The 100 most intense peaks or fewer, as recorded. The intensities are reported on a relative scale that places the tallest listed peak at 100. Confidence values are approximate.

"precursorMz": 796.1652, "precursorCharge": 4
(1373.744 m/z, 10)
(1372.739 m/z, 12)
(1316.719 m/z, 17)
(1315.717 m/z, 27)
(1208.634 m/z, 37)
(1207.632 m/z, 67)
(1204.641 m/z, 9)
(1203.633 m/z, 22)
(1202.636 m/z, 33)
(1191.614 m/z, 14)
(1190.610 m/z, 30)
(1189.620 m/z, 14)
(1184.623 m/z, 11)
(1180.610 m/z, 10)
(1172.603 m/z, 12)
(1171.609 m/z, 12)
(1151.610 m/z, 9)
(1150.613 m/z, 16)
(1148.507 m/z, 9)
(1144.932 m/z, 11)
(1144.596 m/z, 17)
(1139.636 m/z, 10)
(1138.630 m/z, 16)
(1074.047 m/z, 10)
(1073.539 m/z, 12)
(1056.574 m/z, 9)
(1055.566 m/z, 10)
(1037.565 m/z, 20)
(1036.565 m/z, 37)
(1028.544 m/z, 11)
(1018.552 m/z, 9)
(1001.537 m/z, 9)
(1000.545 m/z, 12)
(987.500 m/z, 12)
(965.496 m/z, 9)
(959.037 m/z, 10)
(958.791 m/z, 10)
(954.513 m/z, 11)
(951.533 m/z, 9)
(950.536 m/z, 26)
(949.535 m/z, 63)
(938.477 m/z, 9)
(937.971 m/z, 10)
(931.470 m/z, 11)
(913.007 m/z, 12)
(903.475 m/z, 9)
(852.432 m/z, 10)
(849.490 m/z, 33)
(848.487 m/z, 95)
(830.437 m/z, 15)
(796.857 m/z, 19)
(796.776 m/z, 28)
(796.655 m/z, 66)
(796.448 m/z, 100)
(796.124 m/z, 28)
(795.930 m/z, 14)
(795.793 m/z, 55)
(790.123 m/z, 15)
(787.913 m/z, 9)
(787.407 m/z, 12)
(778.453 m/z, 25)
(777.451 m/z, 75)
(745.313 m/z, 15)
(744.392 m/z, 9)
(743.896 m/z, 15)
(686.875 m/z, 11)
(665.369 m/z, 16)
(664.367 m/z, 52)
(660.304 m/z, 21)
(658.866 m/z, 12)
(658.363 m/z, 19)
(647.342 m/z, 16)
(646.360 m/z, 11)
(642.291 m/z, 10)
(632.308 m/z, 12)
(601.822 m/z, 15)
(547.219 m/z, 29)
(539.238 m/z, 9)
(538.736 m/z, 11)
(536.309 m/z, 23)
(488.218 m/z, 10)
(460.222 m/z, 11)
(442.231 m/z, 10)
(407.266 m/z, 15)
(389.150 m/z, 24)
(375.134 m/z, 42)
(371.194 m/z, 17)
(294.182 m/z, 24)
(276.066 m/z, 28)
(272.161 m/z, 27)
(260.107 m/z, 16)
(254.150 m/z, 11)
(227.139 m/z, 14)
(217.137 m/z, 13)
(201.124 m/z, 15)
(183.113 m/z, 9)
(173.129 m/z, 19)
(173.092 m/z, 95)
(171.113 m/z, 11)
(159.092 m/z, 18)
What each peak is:
  294.182 y2
  407.266 y3
  536.309 y4
  664.367 y5
  777.451 y6
  848.487 y7
  949.535 y8
  1036.565 y9
  1150.613 y10
  1207.632 y11
  173.092 b2
  272.161 b3
  547.219 b5
  660.304 b6
  1180.610 b11
  931.470 b17 2+
  1073.539 b20 2+
  646.360 y5-H2O
  647.342 y5-NH3
  1018.552 y9-H2O
  1189.620 y11-H2O
  1190.610 y11-NH3
  254.150 b3-H2O
  642.291 b6-H2O
  632.308 a6
  171.113 int AV
  260.107 int VC(cam)
  276.066 int C(cam)D
  371.194 int IQE
  375.134 int VC(cam)D
  389.150 int C(cam)DI
  442.231 int AIQE
  488.218 int VC(cam)DI
  665.369 y5 isotope
  778.453 y6 isotope
  849.490 y7 isotope
  950.536 y8 isotope
  951.533 y8 2nd isotope
  1037.565 y9 isotope
  1074.047 b20 2+ isotope
  1151.610 y10 isotope
  1191.614 y11-NH3 isotope
  1208.634 y11 isotope
ID: TAVC(cam)DIPPRGLKM(ox)SATFIGNSTAIQELFK
Confidence: very high, 99%
Molecular formula: C140H229N37O43S2
Calculated monoisotopic mass: 3180.6311 Da
Error: +0.2 ppm
Backbone bonds with an ion: 16 of 28
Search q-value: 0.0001
Stretches of unproven order: T1-A2, C4-D5, P7-L11, K12-F17, F28-K29

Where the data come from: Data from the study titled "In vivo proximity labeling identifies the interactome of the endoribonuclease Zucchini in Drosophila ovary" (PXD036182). Sample: Drosophila melanogaster. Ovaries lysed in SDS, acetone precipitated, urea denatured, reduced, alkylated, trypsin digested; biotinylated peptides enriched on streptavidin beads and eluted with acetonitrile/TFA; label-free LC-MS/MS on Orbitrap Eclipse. Experimental condition: material: ovary; genotype: transgenic Zucchini-TurboID; treatment: bait: Zucchini-TurboID; extract: streptavidin-enriched biotinylated peptides. The proteins had been digested by trypsin. Tandem mass spectra were obtained on Orbitrap Eclipse by means of HCD fragmentation.